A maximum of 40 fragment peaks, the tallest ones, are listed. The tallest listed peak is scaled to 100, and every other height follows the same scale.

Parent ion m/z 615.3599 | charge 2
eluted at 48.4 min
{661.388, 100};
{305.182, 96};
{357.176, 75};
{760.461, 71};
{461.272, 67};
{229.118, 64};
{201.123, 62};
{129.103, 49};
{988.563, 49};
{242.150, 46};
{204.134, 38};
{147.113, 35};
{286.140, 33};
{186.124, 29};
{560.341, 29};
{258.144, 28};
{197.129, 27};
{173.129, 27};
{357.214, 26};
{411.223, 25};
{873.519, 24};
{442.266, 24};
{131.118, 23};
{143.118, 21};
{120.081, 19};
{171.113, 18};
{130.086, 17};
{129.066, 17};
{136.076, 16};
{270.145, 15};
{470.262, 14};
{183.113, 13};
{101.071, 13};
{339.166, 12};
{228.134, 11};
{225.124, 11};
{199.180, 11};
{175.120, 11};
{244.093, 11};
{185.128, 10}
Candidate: AGIDLVTVGVTGK - 99%
Modified residues: none
Theoretical neutral mass: 1228.7027 Da
Matched intensity: 83%
From protein: DJ-1 family protein (TPE_0525, S6A2W4)
Residues: 27-39
Order not shown by the fragments: A1-G2, G9-V10
Peak labels:
101.071,a2
129.066,b2
129.103,y1-H2O
130.086,y1-NH3
143.118,internal GI-CO
147.113,y1
171.113,internal GI
173.129,internal VT-CO
183.113,internal VT-H2O
186.124,y2-H2O
201.123,internal VT
204.134,y2
229.118,internal ID
242.150,b3
258.144,internal TVG
286.140,internal GID
305.182,y3
339.166,b4-H2O
357.176,b4
357.214,internal VTVG
442.266,a5
461.272,y5
470.262,b5
560.341,y6
661.388,y7
760.461,y8
988.563,y10

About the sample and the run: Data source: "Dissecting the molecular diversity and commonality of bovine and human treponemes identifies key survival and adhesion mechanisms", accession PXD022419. Sample conditions: organism: Treponema pedis; material: cell pellet. The peptides result from digestion with trypsin. Spectrometer: Q Exactive.